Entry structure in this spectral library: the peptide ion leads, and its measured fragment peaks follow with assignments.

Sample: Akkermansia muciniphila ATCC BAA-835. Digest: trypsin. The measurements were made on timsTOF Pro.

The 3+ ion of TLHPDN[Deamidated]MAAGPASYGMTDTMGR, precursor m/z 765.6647
352.202	14	b3
429.204	9	?
431.693	8	?
441.700	9	?
464.225	15	y4
477.212	12	?
496.221	9	b10-H2O++
505.730	11	?
516.216	8	y9++
516.716	15	?
553.747	10	b11++
555.240	8	?
560.719	13	?
576.771	17	?
577.797	12	?
579.255	42	y5
584.762	9	?
589.268	38	b12++
597.767	9	?
623.777	33	b13-H2O++
632.301	9	?
632.780	26	b13++
640.286	9	?
643.778	56	y12++
664.591	8	?
672.793	20	?
678.303	9	?
680.297	54	y6
691.815	14	?
700.812	10	?
704.809	11	?
705.816	16	b14-NH3++
714.320	13	b14++
715.317	19	?
728.626	8	?
733.828	8	b15-H2O++
734.327	9	b15-NH3++
742.327	17	?
742.844	11	?
755.019	12	?
768.721	11	?
769.381	8	?
781.757	10	?
793.319	8	b7-NH3
808.348	13	b16++
811.349	59	y7
812.325	8	?
857.931	9	?
868.363	100	y8
881.352	8	?
881.393	8	b8
895.089	8	?
933.785	9	?
942.099	8	?
953.419	12	?
1009.439	24	b10
1031.431	21	y9
1118.443	9	y10
1119.465	18	?
1264.562	67	b13
1414.604	46	y14
1485.639	31	y15
1523.706	31	?
2276.971	33	?
Probability: 0.90

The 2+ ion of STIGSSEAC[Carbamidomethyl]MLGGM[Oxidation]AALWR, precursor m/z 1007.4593
302.171	2	b3
361.198	5	y2
474.282	8	y3
515.243	3	b6-H2O
533.252	1	b6
545.316	5	y4
616.357	4	y5
626.278	1	?
644.283	3	b7-H2O
662.294	4	b7
715.320	2	b8-H2O
733.328	6	b8
763.387	1	y6
813.435	1	y8-CH4SO
820.404	3	y7
822.416	1	?
856.550	1	?
856.884	7	y16++
864.382	1	?
875.371	2	b9-H2O
877.430	12	y8
893.370	3	b9
914.425	3	?
954.965	1	?
990.509	4	y9
1010.479	1	?
1024.411	4	b10
1121.556	2	y10
1137.497	3	b11
1281.588	2	y11
1826.834	5	?
1949.911	5	?
1995.909	7	?
2013.914	100	p
Probability: 0.99

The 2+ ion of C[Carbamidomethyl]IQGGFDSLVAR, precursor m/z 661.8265
228.110	3	?
229.099	7	?
242.154	4	?
245.128	3	?
246.119	10	?
246.128	44	a2
246.156	3	y2
247.125	8	?
274.121	19	b2
275.105	3	?
275.133	4	?
276.118	2	?
300.192	3	internal SLV
327.164	3	?
345.156	3	?
345.226	6	y3
357.163	3	?
358.258	2	?
373.152	3	?
374.185	3	a3
384.172	4	b3-H2O
402.179	24	b3
431.196	4	?
432.191	3	?
458.304	9	y4
459.199	6	b4
464.210	3	?
506.254	6	?
515.803	3	?
518.776	25	?
545.336	27	y5
565.297	3	?
573.307	3	y11-NH3++
577.259	3	?
581.840	5	?
585.305	2	?
586.806	3	?
589.338	2	?
599.273	3	?
629.367	3	?
651.338	2	?
653.291	3	?
657.359	4	?
668.441	5	?
669.358	15	?
679.343	6	?
709.419	5	?
782.421	3	?
786.364	4	?
793.425	2	?
807.428	11	y7
818.413	2	?
864.454	27	y8
908.564	4	?
921.450	8	?
921.476	100	y9
1031.513	3	?
1031.528	34	y10-H2O
1032.513	17	y10-NH3
1036.518	3	?
1048.600	13	?
1049.535	100	y10
1304.628	45	?
1322.646	93	p
Probability: 0.99

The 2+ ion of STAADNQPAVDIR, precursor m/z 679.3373
242.113	8	b3-H2O
258.106	2	internal AAD
260.124	4	b3
288.204	10	y2
318.137	2	?
331.160	4	b4
359.155	2	internal TAAD
372.149	3	internal AADN
403.230	16	y3
428.171	4	b5-H2O
446.185	8	b5
483.179	3	?
500.209	6	?
502.298	7	y4
515.216	1	?
516.207	2	?
525.188	2	?
542.221	3	b6-H2O
543.202	6	b6-NH3
549.272	3	?
549.766	2	?
549.784	2	y10++
560.230	9	b6
560.250	2	?
573.334	5	y5
577.256	7	?
601.259	2	?
627.260	2	?
635.243	2	?
643.268	2	?
644.300	2	?
652.268	2	?
654.233	1	?
654.256	2	?
659.328	2	?
670.263	15	?
670.330	7	p-H2O++
670.385	100	y6
688.286	22	b7
730.365	2	?
774.405	2	?
781.415	2	y7-NH3
798.441	12	y7
856.373	3	b9
895.456	3	y8-NH3
912.488	13	y8
955.449	2	b10
1010.487	2	y9-NH3
1019.486	2	?
1027.514	15	y9
1081.532	2	y10-NH3
1098.551	2	y10
1099.552	3	y10 isotope
1115.529	21	?
1152.564	3	y11-NH3
1169.589	15	y11
1235.614	2	?
1251.566	2	?
1270.642	2	y12
1321.634	5	?
1339.653	15	?
1356.713	34	?
1357.666	37	p
1361.639	4	?
Probability: 0.99

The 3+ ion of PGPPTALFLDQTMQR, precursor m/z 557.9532
234.173	3	?
262.161	3	?
272.178	6	?
287.158	3	?
288.134	12	?
323.173	2	?
324.156	5	?
349.179	3	?
367.197	7	internal PPTA
391.217	3	?
401.284	3	?
403.165	3	?
404.736	3	?
406.206	2	?
424.216	2	?
429.694	3	?
432.220	5	b5-H2O
433.757	3	?
434.216	11	y3
450.233	6	b5
477.238	4	?
480.277	6	internal PPTAL
493.271	5	?
503.259	9	b6-H2O
506.244	3	?
515.328	35	?
521.271	23	b6
523.271	4	?
535.263	20	y4
537.296	3	?
538.256	3	?
538.273	2	?
559.786	4	?
606.358	15	a7
614.364	3	?
614.398	46	?
616.345	7	b7-H2O
627.348	5	internal PPTALF
628.283	4	?
634.353	56	b7
645.301	14	?
663.324	29	y5
668.310	3	?
753.428	3	a8
760.388	3	?
761.325	10	y6-NH3
761.341	3	?
763.416	4	b8-H2O
778.323	5	?
778.349	53	y6
781.417	22	b8
787.445	5	?
804.469	41	?
805.434	2	?
814.365	15	?
815.430	3	?
874.404	4	y7-NH3
891.433	24	y7
894.506	6	b9
901.523	100	?
903.556	6	?
1016.551	16	?
1025.542	5	?
1039.514	5	?
Probability: 0.99